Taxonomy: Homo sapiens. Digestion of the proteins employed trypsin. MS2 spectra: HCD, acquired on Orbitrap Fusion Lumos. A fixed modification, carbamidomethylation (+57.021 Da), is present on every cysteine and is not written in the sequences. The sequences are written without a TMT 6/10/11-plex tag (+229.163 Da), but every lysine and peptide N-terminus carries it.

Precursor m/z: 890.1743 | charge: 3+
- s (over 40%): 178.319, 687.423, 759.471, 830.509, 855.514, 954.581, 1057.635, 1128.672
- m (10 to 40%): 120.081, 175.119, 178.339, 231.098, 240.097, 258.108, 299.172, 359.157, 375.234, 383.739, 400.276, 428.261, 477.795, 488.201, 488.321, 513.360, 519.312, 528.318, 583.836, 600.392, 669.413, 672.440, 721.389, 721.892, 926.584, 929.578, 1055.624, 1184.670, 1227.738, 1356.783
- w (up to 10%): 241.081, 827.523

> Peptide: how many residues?
A total of 24 residues.

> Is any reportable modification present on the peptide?
No modification to report.

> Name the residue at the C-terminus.
Arginine [R].

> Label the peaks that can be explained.
y1+ +R: 175.119
y3+ +SL: 375.234
y4+ +L: 488.321
y6+ +AI: 672.440
y7+ +S: 759.471
y8+ +A: 830.509
y9+ +V: 929.578
y10+ +Q: 1057.635
y11+ +A: 1128.672
y12+ +V: 1227.738
y13+ +E: 1356.783
b2+ +AV: 400.276
b3+ +L: 513.360
b4+ +S: 600.392
b5+ +S: 687.423
b7+ +PA: 855.514
b8+ +V: 954.581
b9+ +T: 1055.624
b10+ +E: 1184.670
b5-H2O+: 669.413
a7+: 827.523
a8+: 926.584
internal TE: 231.098
internal EQ-H2O: 240.097
internal EQ: 258.108
internal VAQ: 299.172
internal TEQ: 359.157
internal TEQE: 488.201

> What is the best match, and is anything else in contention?
AVLSSPAVTEQEVAQVASAILSLR (very high)

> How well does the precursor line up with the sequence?
Calculation gives m/z 890.1743, hence an error of 0.0 ppm.